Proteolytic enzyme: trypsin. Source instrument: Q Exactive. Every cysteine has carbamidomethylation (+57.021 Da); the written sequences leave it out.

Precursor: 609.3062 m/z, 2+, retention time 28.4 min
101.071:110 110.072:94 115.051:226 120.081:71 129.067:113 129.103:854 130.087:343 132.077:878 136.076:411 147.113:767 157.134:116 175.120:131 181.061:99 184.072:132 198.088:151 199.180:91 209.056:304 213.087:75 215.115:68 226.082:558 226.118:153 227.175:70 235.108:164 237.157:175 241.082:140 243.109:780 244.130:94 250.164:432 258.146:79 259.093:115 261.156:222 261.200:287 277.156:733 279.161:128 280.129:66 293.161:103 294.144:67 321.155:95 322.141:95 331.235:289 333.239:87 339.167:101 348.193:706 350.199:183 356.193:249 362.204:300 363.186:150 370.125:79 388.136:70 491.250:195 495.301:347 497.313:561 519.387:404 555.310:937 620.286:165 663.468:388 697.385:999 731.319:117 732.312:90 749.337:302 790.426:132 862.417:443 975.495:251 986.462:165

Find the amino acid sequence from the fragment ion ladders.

The precursor is at m/z 609.3062, its charge is 2+, and its neutral mass is 1216.598 Da.

Reading the y ions from the C-terminus, with water plus a proton (19.018) as the start:
y1 147.113: +128.095 = K
y2 261.156: +114.043 = N
y3 362.204: +101.048 = T
y4 491.250: +129.046 = E
y5 620.286: +129.036 = E
y6 749.337: +129.051 = E
y7 862.417: +113.080 = L/I
y8 975.495: +113.078 = L/I
Beyond the last y ion, up to the whole peptide (MH+): 242.11 = a gap that may be E + L/I, or N + Q (this step gives no order)

Reading the b ions from the N-terminus, with a proton (1.007) as the start:
b2 243.109: +242.102 = a gap that may be N + Q (this step gives no order)
b3 356.193: +113.084 = L/I

Sequence with mass gaps: {242.102}LLEEETNK. I and L are not distinguished.

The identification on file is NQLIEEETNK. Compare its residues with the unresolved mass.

NQ weighs 242.102, for the gap of 242.102.
The peptide's calculated mass is 1216.594 Da.

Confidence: firm
Ions assigned: 147.113 [y1], 261.156 [y2], 362.204 [y3], 491.250 [y4], 620.286 [y5], 749.337 [y6], 862.417 [y7], 975.495 [y8], 243.109 [b2], 356.193 [b3], 129.103 [y1-H2O], 130.087 [y1-NH3], 244.130 [y2-NH3], 731.319 [y6-H2O], 732.312 [y6-NH3], 226.082 [b2-NH3], 339.167 [b3-NH3], 215.115 [a2], 370.125 [internal-EEE-H2O], 388.136 [internal-EEE], 101.071 [Imm-Q]